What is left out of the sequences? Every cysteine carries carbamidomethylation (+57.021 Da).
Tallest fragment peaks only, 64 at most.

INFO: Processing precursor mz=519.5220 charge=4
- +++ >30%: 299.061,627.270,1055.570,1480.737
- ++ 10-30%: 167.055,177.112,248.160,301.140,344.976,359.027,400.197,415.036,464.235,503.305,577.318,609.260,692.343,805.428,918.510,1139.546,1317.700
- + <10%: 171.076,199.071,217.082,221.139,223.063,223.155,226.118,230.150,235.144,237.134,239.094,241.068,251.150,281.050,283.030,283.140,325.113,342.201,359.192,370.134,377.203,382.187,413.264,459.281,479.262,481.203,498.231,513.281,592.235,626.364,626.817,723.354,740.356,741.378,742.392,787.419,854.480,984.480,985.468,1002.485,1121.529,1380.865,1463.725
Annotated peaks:
248.160  y2
377.203  y3
464.235  y4
577.318  y5
692.343  y6
805.428  y7
918.510  y8
1055.570  y9
1317.700  y11
217.082  b2
230.150  y2-H2O
359.192  y3-H2O
787.419  y7-H2O
199.071  b2-H2O
370.134  b4-H2O
498.231  b5-H2O
627.270  b6-H2O
740.356  b7-H2O
1002.485  b9-H2O
1139.546  b10-H2O
626.817  b11-H2O++
1480.737  b13-H2O
223.155  int(HI-CO)
237.134  int(VH)
251.150  int(HI)
342.201  int(ILD)
400.197  int(YVH)
479.262  int(HILD)
513.281  int(IYVH)
Potential peptides:
  ESGNKEIYVHILDLSETK, 99%
Modified residues: none; Molecular formula: C91H147N23O32; Monoisotopic mass: 2074.0582 Da; Precursor error: +0.3 ppm; Share of listed intensity explained: 52%; Bonds covered: 10 of 17; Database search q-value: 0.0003; Measured neutral mass: 2074.059 Da; Residues the ladder does not order: E1-S2, G3-I7, Y8-V9, T17-K18

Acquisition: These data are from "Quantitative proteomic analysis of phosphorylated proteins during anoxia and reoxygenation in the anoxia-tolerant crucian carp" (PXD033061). Sample source (organism): Carassius carassius. The digesting enzyme was trypsin. Which instrument? Q Exactive.